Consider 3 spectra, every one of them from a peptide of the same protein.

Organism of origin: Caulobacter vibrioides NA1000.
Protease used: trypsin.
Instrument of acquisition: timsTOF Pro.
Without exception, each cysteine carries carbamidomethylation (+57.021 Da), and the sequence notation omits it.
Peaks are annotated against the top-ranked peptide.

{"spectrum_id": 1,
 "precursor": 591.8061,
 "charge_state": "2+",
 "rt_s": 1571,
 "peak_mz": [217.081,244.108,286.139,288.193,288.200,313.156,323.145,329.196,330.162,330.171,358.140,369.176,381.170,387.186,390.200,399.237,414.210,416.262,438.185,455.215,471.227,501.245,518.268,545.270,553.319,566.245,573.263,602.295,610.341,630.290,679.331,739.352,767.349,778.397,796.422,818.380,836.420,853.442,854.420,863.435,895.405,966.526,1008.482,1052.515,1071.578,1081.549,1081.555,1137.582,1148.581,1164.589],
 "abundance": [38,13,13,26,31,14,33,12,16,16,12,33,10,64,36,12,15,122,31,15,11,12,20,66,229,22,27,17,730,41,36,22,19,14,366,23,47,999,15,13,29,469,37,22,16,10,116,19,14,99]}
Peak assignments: 217.081 b2 | 244.108 internal-GW | 286.139 internal-DIG | 288.200 y2 | 323.145 internal-GHQ | 330.162 b3 | 369.176 b4-H2O | 387.186 b4 | 390.200 y6-NH3 2+ | 399.237 y3-NH3 | 414.210 internal-IGWG | 416.262 y3 | 438.185 internal-GWGH | 545.270 a5 | 553.319 y4 | 573.263 b5 | 602.295 a6 | 610.341 y5 | 630.290 b6 | 739.352 a7 | 767.349 b7 | 796.422 y6 | 836.420 y7-NH3 | 853.442 y7 | 895.405 b8 | 966.526 y8 | 1008.482 b9 | 1081.555 y9
Match: TDIGWGHQIR 99%

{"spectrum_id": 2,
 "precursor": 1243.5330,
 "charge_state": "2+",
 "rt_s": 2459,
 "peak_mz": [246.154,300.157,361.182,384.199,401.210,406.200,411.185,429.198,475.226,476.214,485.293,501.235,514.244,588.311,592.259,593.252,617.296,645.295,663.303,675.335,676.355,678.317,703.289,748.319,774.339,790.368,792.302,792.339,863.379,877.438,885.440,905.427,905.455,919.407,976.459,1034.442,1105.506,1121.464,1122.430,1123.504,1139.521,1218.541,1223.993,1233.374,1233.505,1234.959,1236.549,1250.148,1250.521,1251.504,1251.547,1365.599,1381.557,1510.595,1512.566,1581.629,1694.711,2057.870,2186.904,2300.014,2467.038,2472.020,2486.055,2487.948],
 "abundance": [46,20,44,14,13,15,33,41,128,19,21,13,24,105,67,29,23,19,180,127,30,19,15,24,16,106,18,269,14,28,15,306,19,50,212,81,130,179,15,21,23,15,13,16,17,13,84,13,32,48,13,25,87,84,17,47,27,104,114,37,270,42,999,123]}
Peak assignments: 246.154 y2 | 300.157 b3 | 361.182 y3 | 406.200 internal-LEY | 411.185 b4-H2O | 429.198 b4 | 475.226 y4 | 588.311 y5 | 592.259 b5 | 645.295 b6-H2O | 663.303 b6 | 675.335 y6 | 774.339 b7-H2O | 790.368 y7 | 792.339 b7 | 905.427 b8 | 919.407 y8 | 976.459 b9 | 1034.442 y9 | 1105.506 b10 | 1121.464 y10 | 1218.541 b11-H2O | 1233.505 y11-NH3 | 1236.549 b11 | 1250.521 y11 | 1365.599 b12 | 1381.557 y12 | 1510.595 y13 | 1581.629 y14 | 1694.711 y15 | 2057.870 y18 | 2186.904 y19 | 2300.014 y20 | 2486.055 prec
Match: DALEYAELAEMESDEDSLNDAR 99%

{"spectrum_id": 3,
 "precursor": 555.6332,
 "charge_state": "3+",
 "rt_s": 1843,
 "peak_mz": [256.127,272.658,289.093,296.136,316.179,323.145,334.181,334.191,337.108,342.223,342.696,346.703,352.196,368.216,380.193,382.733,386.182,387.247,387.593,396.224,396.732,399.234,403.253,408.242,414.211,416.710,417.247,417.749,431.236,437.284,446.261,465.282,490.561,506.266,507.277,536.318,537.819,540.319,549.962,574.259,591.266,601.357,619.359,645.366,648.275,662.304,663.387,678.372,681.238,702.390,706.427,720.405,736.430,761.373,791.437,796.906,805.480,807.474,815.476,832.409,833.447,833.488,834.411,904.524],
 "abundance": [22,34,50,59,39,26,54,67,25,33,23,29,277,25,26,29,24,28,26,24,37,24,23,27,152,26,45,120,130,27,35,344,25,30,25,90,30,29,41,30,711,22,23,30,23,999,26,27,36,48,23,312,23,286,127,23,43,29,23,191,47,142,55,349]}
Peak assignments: 256.127 internal-PTG | 296.136 y5 2+ | 323.145 y6-NH3 2+ | 334.191 b3-H2O | 352.196 b3 | 408.242 b8-H2O 2+ | 414.211 y4-NH3 | 416.710 y8 2+ | 417.247 b8 2+ | 431.236 y4 | 437.284 a4 | 465.282 b4 | 537.819 b11 2+ | 549.962 prec-NH3 3+ | 591.266 y5 | 645.366 b6-H2O | 662.304 y6 | 663.387 b6 | 702.390 b7-H2O | 720.405 b7 | 761.373 y7 | 815.476 b8-H2O | 832.409 y8 | 833.488 b8 | 904.524 b9
Match: LTHIPTGIAVACQAGR 99%

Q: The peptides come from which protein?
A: Peptide chain release factor 2 (prfB, B8GWM3).

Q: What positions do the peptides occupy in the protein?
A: DALEYAELAEMESDEDSLNDAR (74-95), LTHIPTGIAVACQAGR (258-273), TDIGWGHQIR (310-319).

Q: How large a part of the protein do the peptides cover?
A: 48 of 371 residues; coverage 13%.